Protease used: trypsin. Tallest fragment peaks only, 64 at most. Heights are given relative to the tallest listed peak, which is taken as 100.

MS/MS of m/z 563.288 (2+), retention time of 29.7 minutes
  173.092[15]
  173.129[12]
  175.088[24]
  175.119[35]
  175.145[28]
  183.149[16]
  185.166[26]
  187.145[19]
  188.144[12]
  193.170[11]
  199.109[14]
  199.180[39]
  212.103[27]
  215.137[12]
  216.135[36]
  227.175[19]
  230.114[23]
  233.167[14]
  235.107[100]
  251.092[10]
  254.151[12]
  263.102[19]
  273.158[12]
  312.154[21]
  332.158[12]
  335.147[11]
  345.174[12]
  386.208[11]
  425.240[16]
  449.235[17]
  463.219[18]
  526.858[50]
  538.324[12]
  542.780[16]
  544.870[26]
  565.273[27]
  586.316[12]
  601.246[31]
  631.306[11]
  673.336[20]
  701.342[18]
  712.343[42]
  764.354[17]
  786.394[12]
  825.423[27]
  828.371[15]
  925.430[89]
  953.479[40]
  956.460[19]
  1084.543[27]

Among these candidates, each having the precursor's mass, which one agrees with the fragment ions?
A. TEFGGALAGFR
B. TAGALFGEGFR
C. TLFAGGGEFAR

TAGALFGEGFR, choice B.

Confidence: very strong
Ion assignments: y(1) 175.119, y(5) 565.273, y(6) 712.343, y(7) 825.423, y(9) 953.479, b(2) 173.092, b(3) 230.114, b(3)-H2O 212.103